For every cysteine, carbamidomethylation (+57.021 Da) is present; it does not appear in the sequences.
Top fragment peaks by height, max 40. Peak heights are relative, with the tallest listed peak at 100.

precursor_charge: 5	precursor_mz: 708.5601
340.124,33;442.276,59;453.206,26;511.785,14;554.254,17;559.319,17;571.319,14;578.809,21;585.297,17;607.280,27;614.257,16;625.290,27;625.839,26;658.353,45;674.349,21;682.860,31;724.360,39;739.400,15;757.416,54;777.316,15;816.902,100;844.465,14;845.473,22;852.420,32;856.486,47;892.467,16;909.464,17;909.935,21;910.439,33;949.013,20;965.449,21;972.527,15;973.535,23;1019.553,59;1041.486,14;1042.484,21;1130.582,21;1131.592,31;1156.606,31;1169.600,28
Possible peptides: {"DSHLTAVGKLLDNLNQDAPDTYHYVVSEPLGR isolated at M+1": "probable, 90%"}
Molecular formula: C155H241N43O52
Intensity explained: 77%
Observed mass: 3537.764 Da (M+1 peak)
Order not shown by the fragments: D1-H3, G8-L10, L11-D12, N15-Q16, P19-Y22, P29-R32
Marked peaks: 442.276 -> y4; 571.319 -> y5 +E; 658.353 -> y6 +S; 757.416 -> y7 +V; 856.486 -> y8 +V; 1019.553 -> y9 +Y; 1156.606 -> y10 +H; 578.809 -> y10^2+; 816.902 -> y14^2+; 852.420 -> y15^2+ +A; 909.935 -> y16^2+ +D; 340.124 -> b3 +DSH; 453.206 -> b4 +L; 554.254 -> b5 +T; 625.290 -> b6 +A; 724.360 -> b7 +V; 511.785 -> b10^2+ +GKL; 625.839 -> b12^2+ +LD; 682.860 -> b13^2+ +N; 739.400 -> b14^2+ +L; 965.449 -> y17-NH3^2+; 607.280 -> b6-H2O; 559.319 -> b11-H2O^2+; 674.349 -> b13-NH3^2+; 614.257 -> PDTYH internal; 777.316 -> PDTYHY internal; 910.439 -> y16^2+ isotope

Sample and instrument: This sample is of Homo sapiens origin. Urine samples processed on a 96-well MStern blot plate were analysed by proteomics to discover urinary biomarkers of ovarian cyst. Sample conditions: material: urine; method: MStern blot, Q Exactive, 75 min gradient, DDA. The peptides result from digestion with trypsin. How were the ions fragmented? By HCD.